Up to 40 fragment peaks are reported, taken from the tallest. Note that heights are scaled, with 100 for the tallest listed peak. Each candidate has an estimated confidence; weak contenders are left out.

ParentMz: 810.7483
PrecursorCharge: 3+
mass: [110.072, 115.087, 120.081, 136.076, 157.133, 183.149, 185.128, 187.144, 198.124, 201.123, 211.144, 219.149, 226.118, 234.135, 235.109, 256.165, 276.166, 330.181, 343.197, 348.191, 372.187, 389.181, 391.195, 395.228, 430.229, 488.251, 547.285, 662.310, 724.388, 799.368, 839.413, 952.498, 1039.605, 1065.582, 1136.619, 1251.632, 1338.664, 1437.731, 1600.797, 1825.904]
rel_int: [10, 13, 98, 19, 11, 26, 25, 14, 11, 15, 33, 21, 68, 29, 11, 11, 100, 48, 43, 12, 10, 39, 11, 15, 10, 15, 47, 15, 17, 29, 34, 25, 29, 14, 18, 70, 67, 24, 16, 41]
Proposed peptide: ISFVGTPQYVSPELLHDGVDTR 0.99
Modifications: none | Bond coverage: 12 of 21 | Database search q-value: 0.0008 | Species: Spodoptera frugiperda | Stretches of unproven order: I1-S2, V4-T6, P7-Q8, P12-L15, G18-V19, T21-R22
Explained peaks:
276.166 y2
120.081 immonium F
1251.632 y11
226.118 int. PQ
1338.664 y12
330.181 b3-H2O
547.285 y5
1825.904 y16
389.181 int. PQY
799.368 y7
1437.731 y13
136.076 immonium Y
1600.797 y14
201.123 b2
488.251 int. PQYV
662.310 y6
348.191 b3
391.195 y3
235.109 int. SF
198.124 int. PQ-CO
110.072 immonium H

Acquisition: Species in the dataset: Spodoptera frugiperda and Trichoplusia ni. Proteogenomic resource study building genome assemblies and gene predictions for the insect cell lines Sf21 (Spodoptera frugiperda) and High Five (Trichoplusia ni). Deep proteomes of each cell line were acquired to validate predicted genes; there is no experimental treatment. Sample conditions: strain: Sf21; material: cells; extract: tryptic peptides, high pH reversed-phase prefractionated; method: MaxQuant Andromeda peak list, HCD FTMS. Protein digestion was performed with trypsin. Where isotope peaks gave a fragment's charge, it was converted to its singly charged m/z.